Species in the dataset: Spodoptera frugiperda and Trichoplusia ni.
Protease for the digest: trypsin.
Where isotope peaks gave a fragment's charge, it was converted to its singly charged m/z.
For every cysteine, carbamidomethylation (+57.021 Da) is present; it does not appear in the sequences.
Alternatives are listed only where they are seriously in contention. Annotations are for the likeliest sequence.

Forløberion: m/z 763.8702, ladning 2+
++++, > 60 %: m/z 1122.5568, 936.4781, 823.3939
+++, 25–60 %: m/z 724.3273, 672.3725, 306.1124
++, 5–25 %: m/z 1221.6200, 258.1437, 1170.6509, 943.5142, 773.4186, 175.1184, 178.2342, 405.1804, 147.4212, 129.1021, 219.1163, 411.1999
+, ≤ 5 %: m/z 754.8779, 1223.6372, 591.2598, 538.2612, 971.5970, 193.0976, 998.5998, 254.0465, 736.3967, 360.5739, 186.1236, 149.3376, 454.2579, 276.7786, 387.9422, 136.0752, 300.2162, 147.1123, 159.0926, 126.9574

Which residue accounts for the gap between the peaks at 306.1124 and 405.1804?
The interval measures 99.0680 and matches valine (V), residue mass 99.0684.

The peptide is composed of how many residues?
Number of residues: 13.

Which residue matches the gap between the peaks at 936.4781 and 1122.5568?
Gap 186.0787: tryptophan (W), residue mass 186.0793.

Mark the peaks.
136.0752 immonium Y, 159.0926 immonium W, 175.1184 y1, 306.1124 b3, 405.1804 b4, 538.2612 y4, 591.2598 b5, 724.3273 y6, 823.3939 y7, 936.4781 y8, 1122.5568 y9, 1221.6200 y10

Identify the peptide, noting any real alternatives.
* ASM(+15.99)VWIVGEYAER | secure, 99%

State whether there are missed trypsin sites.
No missed sites.

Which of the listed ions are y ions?
y1, y4, y6, y7, y8, y9 and y10.

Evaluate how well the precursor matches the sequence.
Calculated m/z: 763.8690; error: +1.5 ppm.